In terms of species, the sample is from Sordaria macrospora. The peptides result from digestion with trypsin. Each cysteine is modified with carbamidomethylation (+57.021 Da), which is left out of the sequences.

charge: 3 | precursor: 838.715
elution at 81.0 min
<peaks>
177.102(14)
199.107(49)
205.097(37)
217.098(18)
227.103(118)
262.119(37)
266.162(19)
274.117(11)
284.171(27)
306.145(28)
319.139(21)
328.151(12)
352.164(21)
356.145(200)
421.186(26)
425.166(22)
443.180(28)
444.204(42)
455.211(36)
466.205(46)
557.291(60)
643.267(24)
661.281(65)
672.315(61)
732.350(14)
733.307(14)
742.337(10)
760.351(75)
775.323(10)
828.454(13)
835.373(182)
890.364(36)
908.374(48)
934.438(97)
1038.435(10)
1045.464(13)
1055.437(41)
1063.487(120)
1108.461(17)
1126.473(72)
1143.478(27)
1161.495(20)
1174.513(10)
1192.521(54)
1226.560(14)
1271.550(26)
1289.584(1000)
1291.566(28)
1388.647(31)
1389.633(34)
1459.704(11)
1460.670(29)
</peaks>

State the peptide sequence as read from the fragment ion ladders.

Precursor record: m/z 838.715 | charge 3+ | neutral mass 2513.123 Da.

We read the y series from the C-terminus, starting from water plus a proton (19.018):
y2 284.171: +265.153 = a gap, perhaps H + K
y3 444.204: +160.033 = C(+57.02)
y4 557.291: +113.087 = L/I
y5 672.315: +115.024 = D
y6 835.373: +163.058 = Y
y7 934.438: +99.065 = V
y8 1063.487: +129.049 = E
y9 1192.521: +129.034 = a mass that would fit E
y10 1289.584: +97.063 = P
y11 1388.647: +99.063 = V
Going from the last y ion to the whole peptide (MH+): 1125.48 = a gap, not read here

b-ion series, N-terminus onward, starting at 1.007 (a proton):
b2 205.097: +204.090 = a gap, perhaps F + G
b3 352.164: +147.067 = F
b4 466.205: +114.041 = N
b ion 908.374: +442.169 = a gap, not read here
b ion 1055.437: +147.063 = F
b ion 1126.473: +71.036 = A

Combined: (204.090 Da)FN(442.169 Da)FAVP(129.034 Da)EVYDLC(265.153 Da). These steps give only the mass of each gap. I and L are not distinguished.

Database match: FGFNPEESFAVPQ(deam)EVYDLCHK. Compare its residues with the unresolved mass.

- FG: calculated 204.090, observed 204.090
- PEES: calculated 442.170, observed 442.169
- Q(deam): calculated 129.043, observed 129.034
- HK: calculated 265.154, observed 265.153
The whole peptide comes to 2513.121 Da, against 2513.123 measured.

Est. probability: 99%
Assigned peaks: 284.171 y2, 444.204 y3, 557.291 y4, 672.315 y5, 835.373 y6, 934.438 y7, 1063.487 y8, 1192.521 y9, 1289.584 y10, 1388.647 y11, 1459.704 y12, 205.097 b2, 352.164 b3, 466.205 b4, 908.374 b8, 1055.437 b9, 1126.473 b10, 266.162 y2-H2O, 328.151 y5-NH3 2+, 1045.464 y8-H2O, 1174.513 y9-H2O, 1271.550 y10-H2O, 890.364 b8-H2O, 1038.435 b9-NH3, 1108.461 b10-H2O, 177.102 a2, 199.107 int(PE-CO), 227.103 int(PE), 262.119 int(FN), 306.145 int(SFA), 319.139 int(GFN), 356.145 int(PEE), 455.211 int(VPQ(deam)E), 661.281 int(PEESFA), 733.307 int(PQ(deam)EVYD)